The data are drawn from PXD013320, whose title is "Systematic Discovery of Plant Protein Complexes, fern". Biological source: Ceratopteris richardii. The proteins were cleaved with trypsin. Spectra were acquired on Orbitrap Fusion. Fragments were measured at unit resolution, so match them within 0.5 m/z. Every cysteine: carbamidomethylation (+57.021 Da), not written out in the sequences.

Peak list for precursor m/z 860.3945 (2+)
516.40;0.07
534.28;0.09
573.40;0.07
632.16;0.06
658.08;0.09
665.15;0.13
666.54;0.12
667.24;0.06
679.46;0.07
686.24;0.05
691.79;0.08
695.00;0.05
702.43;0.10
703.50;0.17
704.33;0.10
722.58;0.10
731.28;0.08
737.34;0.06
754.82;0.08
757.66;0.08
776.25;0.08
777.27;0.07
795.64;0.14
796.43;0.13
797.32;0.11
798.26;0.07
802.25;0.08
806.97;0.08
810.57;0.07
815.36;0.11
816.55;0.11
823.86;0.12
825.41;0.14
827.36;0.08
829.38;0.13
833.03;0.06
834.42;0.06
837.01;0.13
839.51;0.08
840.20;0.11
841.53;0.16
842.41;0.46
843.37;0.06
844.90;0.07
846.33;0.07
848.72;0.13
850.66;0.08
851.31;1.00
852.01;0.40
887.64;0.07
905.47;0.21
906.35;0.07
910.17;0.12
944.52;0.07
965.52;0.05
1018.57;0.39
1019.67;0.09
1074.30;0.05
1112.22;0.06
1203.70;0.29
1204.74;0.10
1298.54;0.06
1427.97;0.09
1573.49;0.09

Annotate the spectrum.
y_4-H2O (516.40), y_4 (534.28), b_6 (702.43), b_7 (815.36), p-H2O^2 (851.31), y_7 (905.47), y_7+i (906.35), b_8 (944.52), y_8 (1018.57), y_8+i (1019.67), y_10 (1203.70), y_10+i (1204.74), b_11-NH3 (1298.54)

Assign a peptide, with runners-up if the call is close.
1) EEEEGKLEEIEEEK (99%)

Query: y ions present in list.
y4, y7, y8 and y10.

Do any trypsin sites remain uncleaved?
1, after K6.

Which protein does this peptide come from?
Histidine kinase/HSP90-like ATPase domain-containing protein (KP509_36G033300, A0A8T2QAN4), residues 230 to 243; number of other genes with the same peptide: 1.